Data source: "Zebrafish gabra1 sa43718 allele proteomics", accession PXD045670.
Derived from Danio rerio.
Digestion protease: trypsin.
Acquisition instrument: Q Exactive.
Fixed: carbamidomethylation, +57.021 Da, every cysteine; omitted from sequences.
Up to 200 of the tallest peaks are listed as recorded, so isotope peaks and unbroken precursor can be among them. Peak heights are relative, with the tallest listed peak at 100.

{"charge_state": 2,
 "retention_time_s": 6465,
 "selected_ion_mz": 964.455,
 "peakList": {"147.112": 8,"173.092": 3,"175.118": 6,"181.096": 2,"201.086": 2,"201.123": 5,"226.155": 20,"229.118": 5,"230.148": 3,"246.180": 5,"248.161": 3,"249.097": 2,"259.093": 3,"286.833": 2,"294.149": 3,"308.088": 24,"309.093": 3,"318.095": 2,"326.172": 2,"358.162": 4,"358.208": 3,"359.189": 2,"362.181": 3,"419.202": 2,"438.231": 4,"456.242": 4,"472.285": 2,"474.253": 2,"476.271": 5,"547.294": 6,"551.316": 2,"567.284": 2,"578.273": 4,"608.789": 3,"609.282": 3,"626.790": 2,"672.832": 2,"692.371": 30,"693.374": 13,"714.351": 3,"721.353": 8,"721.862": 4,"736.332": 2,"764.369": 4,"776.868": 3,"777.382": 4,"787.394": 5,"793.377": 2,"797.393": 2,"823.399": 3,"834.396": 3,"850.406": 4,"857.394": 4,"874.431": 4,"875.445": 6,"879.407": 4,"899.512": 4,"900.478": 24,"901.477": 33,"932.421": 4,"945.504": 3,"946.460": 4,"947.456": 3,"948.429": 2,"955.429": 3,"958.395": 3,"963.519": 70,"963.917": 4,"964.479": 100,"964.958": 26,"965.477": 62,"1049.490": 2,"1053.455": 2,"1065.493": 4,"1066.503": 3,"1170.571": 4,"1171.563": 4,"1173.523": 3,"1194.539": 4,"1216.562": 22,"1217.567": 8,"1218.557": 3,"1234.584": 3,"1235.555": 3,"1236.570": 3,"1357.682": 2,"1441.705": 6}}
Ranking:
#1 VEEEPKPEDAGAAETEVK	0.90
Modified residues: none; Elemental formula: C81H130N20O34; Matched intensity: 16%; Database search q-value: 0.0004; Order not fixed by the main ion series: V1-E2, P7-D9, A10-A12, A13-E14, T15-E16
Assignments: y1 at 147.112, a2 at 201.123, b2 at 229.118, y2 at 246.180, b3 at 358.162, y9^2 at 438.231, y4 at 476.271, y12^2 at 608.789, b12^2 at 626.790, y13^2 at 672.832, y14^2 at 721.353, y15-H2O^2 at 776.868, y15-NH3^2 at 777.382, y8-NH3 at 787.394, y16^2 at 850.406, y9 at 875.445, b9 at 1053.455, y12 at 1216.562, y12 13C at 1217.567, b12-NH3 at 1235.555, y14 at 1441.705